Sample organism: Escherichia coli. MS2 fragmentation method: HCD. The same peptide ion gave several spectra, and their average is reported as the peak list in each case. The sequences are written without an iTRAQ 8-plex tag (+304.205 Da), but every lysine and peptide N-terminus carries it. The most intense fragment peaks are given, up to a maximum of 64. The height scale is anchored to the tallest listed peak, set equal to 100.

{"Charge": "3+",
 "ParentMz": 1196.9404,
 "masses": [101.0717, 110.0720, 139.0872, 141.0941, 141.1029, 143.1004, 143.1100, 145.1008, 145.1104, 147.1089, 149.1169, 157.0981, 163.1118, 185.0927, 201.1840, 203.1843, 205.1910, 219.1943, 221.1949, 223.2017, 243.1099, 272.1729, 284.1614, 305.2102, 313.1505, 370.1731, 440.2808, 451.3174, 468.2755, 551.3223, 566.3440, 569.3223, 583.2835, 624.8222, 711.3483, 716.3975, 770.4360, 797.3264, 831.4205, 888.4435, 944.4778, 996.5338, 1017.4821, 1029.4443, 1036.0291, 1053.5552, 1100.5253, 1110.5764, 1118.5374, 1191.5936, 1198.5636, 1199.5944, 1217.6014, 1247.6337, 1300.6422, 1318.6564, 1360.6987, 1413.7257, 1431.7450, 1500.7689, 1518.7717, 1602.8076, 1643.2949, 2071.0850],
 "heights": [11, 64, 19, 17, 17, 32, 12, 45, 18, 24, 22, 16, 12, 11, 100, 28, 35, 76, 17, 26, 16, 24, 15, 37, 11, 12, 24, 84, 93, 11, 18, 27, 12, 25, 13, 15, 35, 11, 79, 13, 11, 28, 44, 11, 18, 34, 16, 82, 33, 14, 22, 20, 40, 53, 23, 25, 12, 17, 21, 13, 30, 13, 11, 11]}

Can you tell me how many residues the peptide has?
Length: 28 residues.

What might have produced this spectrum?
YTFDGETVTLSPSQGVNQLHGGPEGFDK
Chance of being right: 0.99

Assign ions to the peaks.
101.0717: immonium Q, 110.0720: immonium H, 157.0981: int. GV, 185.0927: int. SP, 243.1099: int. NQ, 305.2102: tag ion, 313.1505: int. PSQ, 370.1731: int. PSQG, 440.2808: a1, 451.3174: y1, 468.2755: b1, 551.3223: b2-H2O, 566.3440: y2, 569.3223: b2, 583.2835: int. PSQGVN, 716.3975: b3, 770.4360: y4, 831.4205: b4, 888.4435: b5, 996.5338: y6, 1017.4821: b6, 1036.0291: y17++, 1053.5552: y7, 1100.5253: b7-H2O, 1110.5764: y8, 1118.5374: b7, 1199.5944: b8-H2O, 1217.6014: b8, 1247.6337: y9, 1300.6422: b9-H2O, 1318.6564: b9, 1360.6987: y10, 1413.7257: b10-H2O, 1431.7450: b10, 1500.7689: b11-H2O, 1518.7717: b11, 1602.8076: y12, 2071.0850: y17

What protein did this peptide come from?
Aldose 1-epimerase (galM, P0A9C3), residues 85 to 112.

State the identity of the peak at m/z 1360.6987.
The ion y10 gives the peak at m/z 1360.6987; it corresponds to the last 10 residues (LHGGPEGFDK), charge 1+.

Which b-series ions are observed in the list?
b1, b2, b3, b4, b5, b6, b7, b8, b9, b10 and b11.